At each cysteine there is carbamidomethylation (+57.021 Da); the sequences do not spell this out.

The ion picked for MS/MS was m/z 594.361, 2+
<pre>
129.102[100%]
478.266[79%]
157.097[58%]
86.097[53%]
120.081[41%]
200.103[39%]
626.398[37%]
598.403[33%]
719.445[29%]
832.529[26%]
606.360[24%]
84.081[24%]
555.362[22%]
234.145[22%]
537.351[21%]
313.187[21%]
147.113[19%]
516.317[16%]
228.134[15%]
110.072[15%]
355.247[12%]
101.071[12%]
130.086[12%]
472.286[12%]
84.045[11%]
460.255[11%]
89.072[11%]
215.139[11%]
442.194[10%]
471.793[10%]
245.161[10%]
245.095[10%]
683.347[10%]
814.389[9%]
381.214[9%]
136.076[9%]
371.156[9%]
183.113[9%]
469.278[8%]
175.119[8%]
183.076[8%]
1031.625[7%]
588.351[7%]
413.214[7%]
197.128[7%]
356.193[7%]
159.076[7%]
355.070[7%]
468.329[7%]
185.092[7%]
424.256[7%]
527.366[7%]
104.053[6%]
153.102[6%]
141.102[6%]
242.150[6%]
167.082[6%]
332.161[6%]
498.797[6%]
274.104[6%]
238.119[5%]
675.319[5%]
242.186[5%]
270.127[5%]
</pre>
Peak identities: y1 +K (147.11), y2 +S (234.15), y3 +F (381.21), y4 +P (478.27), y5 +K (606.36), y6 +L (719.45), y7 +L (832.53), y9 +AQ (1031.63), y9^2 (516.32), b2 +GV (157.10), b3 +A (228.13), b4 +Q (356.19), b5 +L (469.28), y1-NH3 (130.09), y4-H2O (460.26), y5-H2O (588.35), y8-H2O^2 (471.79), y8-NH3^2 (472.29), a2 (129.10), int. AQ (200.10), int. QL (242.15), int. LK (242.19), int. AQL (313.19), int. PFS (332.16), imm(Q-NH3) (84.05), imm(K-NH3) (84.08), imm(L/I) (86.10), imm(Q) (101.07), imm(F) (120.08)
Sequence: GVAQLLKPFSK
Match probability: 99%
Modified residues: none | Chemical formula: C56H94N14O14 | Calculated mass: 1186.7074 Da | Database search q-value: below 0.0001 | Protein's organism: Dicentrarchus labrax | Precursor neutral mass: 1186.707 Da
Probable co-eluting peptide: RVVISAPSADAPM[Oxidation]FVMGVNHEK (4+, m/z 593.55): b3 (355.25), y3 (413.21), b4 (468.33), b5 (555.36), b6 (626.40), y6 (683.35), y7 (814.39)

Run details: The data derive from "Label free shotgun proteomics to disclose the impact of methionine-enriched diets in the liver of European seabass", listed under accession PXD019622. Sampled organism(s): Dicentrarchus labrax. Conditions of this sample: material: liver; time: 85 days of feeding. Enzymatic digestion was performed using trypsin. Source instrument: Q Exactive.